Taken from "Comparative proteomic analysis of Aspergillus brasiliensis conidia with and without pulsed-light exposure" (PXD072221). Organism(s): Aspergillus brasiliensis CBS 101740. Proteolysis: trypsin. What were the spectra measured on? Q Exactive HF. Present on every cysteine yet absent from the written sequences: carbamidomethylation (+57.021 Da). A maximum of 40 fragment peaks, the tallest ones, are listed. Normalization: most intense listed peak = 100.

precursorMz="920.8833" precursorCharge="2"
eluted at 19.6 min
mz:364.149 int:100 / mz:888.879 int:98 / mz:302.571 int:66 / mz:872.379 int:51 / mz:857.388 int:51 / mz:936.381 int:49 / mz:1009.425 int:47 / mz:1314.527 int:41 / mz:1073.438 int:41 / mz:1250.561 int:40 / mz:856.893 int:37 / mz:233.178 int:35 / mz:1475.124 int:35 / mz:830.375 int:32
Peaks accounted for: 936.381: y8, 1073.438: y9 +H, 364.149: b3 +DFT, 888.879: precursor-CH4SO++
Sequence: DFTVSAM(ox)HGDM(ox)EQGQR
Match confidence: tentative, 60%
Alternatives: nothing close
Measured neutral mass: 1839.752 Da